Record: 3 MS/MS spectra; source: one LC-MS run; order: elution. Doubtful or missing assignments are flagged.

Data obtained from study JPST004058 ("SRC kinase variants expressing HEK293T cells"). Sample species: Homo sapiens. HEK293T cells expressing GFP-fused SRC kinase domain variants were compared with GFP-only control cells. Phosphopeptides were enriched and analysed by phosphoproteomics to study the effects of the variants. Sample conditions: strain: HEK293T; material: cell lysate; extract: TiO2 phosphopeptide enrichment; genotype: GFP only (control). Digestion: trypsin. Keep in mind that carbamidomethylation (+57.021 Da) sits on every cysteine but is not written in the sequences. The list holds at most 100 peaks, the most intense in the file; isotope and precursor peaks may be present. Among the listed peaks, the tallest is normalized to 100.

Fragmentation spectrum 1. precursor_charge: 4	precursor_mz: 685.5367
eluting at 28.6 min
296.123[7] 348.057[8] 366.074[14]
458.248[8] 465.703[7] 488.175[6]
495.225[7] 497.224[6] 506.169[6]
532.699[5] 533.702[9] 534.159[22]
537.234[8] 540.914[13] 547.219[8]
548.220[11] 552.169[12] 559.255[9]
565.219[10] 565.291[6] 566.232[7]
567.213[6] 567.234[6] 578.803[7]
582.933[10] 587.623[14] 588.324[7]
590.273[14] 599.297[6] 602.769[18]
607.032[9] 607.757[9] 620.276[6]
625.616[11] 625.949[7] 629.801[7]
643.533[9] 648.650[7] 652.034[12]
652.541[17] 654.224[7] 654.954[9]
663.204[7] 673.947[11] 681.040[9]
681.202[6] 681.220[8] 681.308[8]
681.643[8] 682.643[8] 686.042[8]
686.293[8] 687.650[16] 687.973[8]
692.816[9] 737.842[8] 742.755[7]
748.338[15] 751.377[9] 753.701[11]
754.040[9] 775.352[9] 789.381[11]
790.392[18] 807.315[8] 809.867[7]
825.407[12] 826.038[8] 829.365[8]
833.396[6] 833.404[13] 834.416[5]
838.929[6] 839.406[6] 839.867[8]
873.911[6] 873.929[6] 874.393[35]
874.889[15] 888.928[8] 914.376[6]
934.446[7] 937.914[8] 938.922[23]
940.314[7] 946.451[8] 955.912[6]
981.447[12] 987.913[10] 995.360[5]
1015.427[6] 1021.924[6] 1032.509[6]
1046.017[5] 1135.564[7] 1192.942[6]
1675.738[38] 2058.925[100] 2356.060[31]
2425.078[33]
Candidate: ESS[Phospho]PAEPSQAGAYDRLS[Phospho]PHHWEK
Estimated probability: 0.55
Next best: ESS[Phospho]PAEPSQAGAY[Phospho]DRLSPHHWEK (prob. 0.20); ES[Phospho]SPAEPSQAGAYDRLS[Phospho]PHHWEK (prob. 0.15); ES[Phospho]SPAEPSQAGAY[Phospho]DRLSPHHWEK (prob. 0.05)
The peaks do not settle the modification site.
Source protein: Zinc finger protein 174 (ZNF174, Q15697)
Organism: Homo sapiens
Measured neutral mass: 2738.118 Da
Ion assignments (best match): 599.297 y4, 833.404 y6, 692.816 y10^2, 809.867 y12^2, 1675.738 y13, 559.255 y13^3, 873.911 y14^2, 582.933 y14^3, 937.914 y15^2, 625.616 y15^3, 981.447 y16^2, 2058.925 y17, 2356.060 y20, 552.169 b5, 681.220 b6, 789.381 y13-H3PO4^2, 829.365 y13-H2O^2, 888.928 y15-H3PO4^2, 2425.078 y21-H3PO4, 366.074 b3-H2O, 534.159 b5-H2O, 663.204 b6-H2O, 1021.924 b19-H3PO4^2, 681.040 parent-H2O^4, 625.949 y15^3 13C

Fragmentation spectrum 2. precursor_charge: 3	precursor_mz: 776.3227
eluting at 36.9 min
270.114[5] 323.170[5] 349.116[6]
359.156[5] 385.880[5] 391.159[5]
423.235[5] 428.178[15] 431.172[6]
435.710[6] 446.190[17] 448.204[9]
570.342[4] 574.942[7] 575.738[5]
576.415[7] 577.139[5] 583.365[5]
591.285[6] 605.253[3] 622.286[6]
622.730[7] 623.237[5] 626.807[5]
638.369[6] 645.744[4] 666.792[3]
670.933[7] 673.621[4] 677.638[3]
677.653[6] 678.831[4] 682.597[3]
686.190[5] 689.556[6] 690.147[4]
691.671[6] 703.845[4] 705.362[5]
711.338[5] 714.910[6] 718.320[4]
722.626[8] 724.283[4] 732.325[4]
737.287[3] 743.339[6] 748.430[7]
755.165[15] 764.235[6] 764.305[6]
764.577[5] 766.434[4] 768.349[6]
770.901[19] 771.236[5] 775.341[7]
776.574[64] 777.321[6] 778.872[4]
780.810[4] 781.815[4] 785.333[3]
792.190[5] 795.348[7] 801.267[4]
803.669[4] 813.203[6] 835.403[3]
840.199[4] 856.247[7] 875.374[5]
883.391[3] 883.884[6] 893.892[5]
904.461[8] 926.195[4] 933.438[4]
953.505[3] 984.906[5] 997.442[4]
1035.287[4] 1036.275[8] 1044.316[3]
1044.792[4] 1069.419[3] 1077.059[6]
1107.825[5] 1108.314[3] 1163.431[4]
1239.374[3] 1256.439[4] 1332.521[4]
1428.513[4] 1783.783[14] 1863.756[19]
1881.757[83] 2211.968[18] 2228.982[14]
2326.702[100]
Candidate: GTEASPPQNNS[Phospho]GSSS[Phospho]PVFTFR
Estimated probability: 0.45
Next best: GTEASPPQNNSGSS[Phospho]S[Phospho]PVFTFR (prob. 0.20); GTEASPPQNNSGS[Phospho]SS[Phospho]PVFTFR (prob. 0.15); other (prob. 0.20)
The peaks do not settle the modification site.
Source protein: Calmodulin-regulated spectrin-associated protein 3 (CAMSAP3, Q9P1Y5)
Organism: Homo sapiens
Measured neutral mass: 2325.946 Da
Ion assignments (best match): 423.235 y3, 766.434 y6, 933.438 y7, 1881.757 y16, 984.906 y17^2, 359.156 b4, 446.190 b5, 768.349 b8, 1163.431 b11, 1428.513 y12-NH3, 795.348 y14-H3PO4^2, 1783.783 y16-H3PO4, 1863.756 y16-H2O, 428.178 b5-H2O, 622.286 b7-H2O, 323.170 PPQ internal

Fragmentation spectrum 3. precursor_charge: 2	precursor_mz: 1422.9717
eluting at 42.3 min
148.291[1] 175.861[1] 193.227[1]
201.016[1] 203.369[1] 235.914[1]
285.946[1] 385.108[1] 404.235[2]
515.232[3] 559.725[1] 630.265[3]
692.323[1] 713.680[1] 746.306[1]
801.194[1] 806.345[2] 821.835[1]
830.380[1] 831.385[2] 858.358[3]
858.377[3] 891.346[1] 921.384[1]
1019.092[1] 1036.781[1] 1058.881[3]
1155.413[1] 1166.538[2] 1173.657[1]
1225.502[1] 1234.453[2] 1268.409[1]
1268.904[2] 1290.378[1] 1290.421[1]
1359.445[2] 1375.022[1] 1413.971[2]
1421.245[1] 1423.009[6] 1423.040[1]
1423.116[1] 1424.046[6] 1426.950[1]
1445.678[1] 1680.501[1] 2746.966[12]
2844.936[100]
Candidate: YFGFDDLS[Phospho]ES[Phospho]EDDEDDDCQVER
Estimated probability: 0.60
Next best: other (prob. 0.40)
Measured neutral mass: 2843.929 Da
Ion assignments: 806.345 y6, 921.384 y7, 515.232 b4, 630.265 b5, 858.358 b7, 1680.501 b13, 830.380 a7, 1413.971 parent-H2O^2